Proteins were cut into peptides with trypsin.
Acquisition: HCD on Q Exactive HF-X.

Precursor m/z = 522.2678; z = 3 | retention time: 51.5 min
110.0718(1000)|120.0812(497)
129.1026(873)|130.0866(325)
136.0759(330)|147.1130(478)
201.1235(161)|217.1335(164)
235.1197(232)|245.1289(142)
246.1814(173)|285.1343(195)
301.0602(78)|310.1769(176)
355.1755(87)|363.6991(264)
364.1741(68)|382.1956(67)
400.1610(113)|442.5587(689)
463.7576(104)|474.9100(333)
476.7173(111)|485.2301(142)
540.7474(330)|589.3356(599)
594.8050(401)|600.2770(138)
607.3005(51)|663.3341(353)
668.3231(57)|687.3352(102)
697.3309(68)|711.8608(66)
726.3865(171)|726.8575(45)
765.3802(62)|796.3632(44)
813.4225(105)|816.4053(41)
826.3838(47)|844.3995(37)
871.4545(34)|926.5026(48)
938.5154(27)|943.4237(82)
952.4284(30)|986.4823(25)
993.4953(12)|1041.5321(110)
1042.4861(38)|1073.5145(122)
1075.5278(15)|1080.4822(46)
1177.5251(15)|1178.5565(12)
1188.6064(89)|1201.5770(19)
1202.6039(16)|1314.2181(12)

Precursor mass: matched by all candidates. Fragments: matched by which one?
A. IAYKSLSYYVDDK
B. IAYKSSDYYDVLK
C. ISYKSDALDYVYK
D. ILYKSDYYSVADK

C. Per candidate, the matched b and y ions number 4 for A, 2 for B, 9 for C and 1 for D.

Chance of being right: 99%
Fragment ions: y1-18 (129.1026); y1 (147.1130); immonium Y (136.0759); y1-17 (130.0866); y2 (310.1769); b2 (201.1235); y8-17^2 (485.2301); y9 (1073.5145); y5 (687.3352); b7 (765.3802); y7 (871.4545); y8 (986.4823); b9 (993.4953)